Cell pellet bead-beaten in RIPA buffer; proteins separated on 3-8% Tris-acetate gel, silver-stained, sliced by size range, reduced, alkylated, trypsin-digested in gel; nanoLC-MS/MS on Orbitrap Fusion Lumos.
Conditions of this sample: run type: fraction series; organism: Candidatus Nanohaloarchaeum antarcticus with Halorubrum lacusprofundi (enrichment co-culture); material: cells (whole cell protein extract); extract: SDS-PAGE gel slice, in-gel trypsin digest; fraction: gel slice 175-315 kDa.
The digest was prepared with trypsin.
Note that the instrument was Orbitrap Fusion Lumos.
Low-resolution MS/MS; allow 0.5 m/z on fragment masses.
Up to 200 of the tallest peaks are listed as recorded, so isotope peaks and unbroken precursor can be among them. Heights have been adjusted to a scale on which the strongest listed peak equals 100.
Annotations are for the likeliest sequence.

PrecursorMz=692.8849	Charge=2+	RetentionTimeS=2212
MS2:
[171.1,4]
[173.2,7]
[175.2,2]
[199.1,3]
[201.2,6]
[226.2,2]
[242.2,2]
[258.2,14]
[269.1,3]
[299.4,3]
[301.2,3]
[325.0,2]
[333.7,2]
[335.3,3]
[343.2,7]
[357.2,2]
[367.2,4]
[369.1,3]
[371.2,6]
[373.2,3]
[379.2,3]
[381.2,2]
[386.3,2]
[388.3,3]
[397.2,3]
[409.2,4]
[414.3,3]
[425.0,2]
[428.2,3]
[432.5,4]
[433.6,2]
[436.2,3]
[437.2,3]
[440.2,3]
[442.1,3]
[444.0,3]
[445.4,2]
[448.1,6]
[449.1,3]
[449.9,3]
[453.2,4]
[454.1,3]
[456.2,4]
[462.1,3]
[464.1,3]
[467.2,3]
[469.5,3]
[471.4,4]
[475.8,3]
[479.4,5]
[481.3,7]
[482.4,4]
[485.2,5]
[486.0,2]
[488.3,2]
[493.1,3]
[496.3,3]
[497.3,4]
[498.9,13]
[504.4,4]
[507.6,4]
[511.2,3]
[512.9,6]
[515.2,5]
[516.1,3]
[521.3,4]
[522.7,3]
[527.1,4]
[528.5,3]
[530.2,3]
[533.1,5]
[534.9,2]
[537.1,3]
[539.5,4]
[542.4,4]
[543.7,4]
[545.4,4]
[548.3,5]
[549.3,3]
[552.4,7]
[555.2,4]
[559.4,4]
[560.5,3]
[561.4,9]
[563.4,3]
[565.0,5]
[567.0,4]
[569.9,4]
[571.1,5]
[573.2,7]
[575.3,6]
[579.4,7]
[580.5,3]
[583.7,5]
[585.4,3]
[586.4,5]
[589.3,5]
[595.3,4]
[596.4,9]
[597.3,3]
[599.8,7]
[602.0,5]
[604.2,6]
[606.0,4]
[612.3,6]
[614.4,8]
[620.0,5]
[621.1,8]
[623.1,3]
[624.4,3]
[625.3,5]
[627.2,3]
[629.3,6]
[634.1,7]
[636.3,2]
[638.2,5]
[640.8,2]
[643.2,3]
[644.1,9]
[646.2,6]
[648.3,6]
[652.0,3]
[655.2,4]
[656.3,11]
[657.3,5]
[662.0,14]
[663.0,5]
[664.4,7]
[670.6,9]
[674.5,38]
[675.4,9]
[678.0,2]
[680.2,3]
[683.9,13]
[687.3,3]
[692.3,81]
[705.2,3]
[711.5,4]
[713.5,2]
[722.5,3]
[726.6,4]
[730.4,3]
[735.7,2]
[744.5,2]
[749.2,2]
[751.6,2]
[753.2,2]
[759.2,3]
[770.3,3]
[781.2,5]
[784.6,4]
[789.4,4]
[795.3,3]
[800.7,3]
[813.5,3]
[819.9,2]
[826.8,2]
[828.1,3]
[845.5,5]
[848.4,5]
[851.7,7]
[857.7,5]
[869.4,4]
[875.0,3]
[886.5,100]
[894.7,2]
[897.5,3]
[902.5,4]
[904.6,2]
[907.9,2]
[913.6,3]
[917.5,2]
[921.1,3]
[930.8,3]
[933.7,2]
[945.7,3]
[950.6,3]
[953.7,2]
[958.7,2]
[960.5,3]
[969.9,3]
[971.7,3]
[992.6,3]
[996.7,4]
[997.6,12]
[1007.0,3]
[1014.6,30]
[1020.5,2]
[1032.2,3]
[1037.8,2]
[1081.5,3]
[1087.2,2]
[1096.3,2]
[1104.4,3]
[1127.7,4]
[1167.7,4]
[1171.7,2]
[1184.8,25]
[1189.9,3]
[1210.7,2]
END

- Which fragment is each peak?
  y1 175.2 | y4 561.4 | y5 674.5 | y7 886.5 | y8 1014.6 | y9 1127.7 | y10 1184.8 | b2 201.2 | b3 258.2 | b4 371.2 | b6 596.4 | b7 711.5 | b11 1210.7 | y8-17 997.6 | y8-18^2 498.9 | b5-18 481.3 | b6-17 579.4 | a2 173.2 | a4 343.2 | precursor-18^2 683.9 | b6-17 iso1 580.5 | b6 iso1 597.3 | y5 iso1 675.4

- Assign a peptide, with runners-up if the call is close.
  * SIGLQPDILLC[Carbamidomethyl]R (confidence 99%)

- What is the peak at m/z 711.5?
  m/z 711.5 corresponds to b7, i.e. the first 7 residues (SIGLQPD), charge 1+.

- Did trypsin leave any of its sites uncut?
  No missed cleavages.

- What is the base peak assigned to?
  At m/z 886.5: y7, corresponding to the last 7 residues (PDILLCR), charge 1+.